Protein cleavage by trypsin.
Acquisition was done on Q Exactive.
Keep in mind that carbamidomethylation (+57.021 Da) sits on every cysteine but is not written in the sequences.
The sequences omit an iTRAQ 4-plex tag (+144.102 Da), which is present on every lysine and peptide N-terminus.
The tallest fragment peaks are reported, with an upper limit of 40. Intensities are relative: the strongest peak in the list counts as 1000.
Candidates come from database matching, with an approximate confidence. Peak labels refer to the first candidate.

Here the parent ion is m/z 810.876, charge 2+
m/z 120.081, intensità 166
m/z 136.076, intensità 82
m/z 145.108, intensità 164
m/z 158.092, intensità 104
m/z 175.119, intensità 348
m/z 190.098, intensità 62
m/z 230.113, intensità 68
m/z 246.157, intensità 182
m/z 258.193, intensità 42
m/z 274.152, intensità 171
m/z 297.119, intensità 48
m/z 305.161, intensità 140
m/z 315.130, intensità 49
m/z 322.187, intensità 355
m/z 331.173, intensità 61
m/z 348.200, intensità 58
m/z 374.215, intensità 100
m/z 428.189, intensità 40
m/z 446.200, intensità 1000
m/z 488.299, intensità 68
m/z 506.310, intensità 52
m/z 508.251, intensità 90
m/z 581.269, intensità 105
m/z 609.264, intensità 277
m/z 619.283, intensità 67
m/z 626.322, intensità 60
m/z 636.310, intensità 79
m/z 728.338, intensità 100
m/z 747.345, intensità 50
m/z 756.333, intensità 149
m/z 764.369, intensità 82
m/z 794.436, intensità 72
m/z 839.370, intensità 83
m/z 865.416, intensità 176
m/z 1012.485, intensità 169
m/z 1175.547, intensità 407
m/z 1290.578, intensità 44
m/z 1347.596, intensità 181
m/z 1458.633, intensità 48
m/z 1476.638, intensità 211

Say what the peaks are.
175.119	y1 +R
322.187	y2 +F
508.251	y4 +GE
636.310	y5 +Q
764.369	y6 +Q
865.416	y7 +T
1012.485	y8 +F
1175.547	y9 +Y
1290.578	y10 +D
1347.596	y11 +G
274.152	b1 +E
331.173	b2 +G
446.200	b3 +D
609.264	b4 +Y
756.333	b5 +F
158.092	y1-NH3
305.161	y2-NH3
619.283	y5-NH3
747.345	y6-NH3
428.189	b3-H2O
839.370	b6-H2O
246.157	a1
581.269	a4
728.338	a5
230.113	int TQ
297.119	int QGE-H2O
315.130	int QGE
120.081	immonium F
136.076	immonium Y
145.108	tag ion

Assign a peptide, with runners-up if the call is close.
EGDYFTQQGEFR
Probability: 0.99

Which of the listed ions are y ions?
y1, y2, y4, y5, y6, y7, y8, y9, y10 and y11.

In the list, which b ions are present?
b1, b2, b3, b4 and b5.

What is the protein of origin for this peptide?
Dolichyl-diphosphooligosaccharide--protein glycosyltransferase subunit STT3B (Stt3b, Q3TDQ1), residues 689 to 700.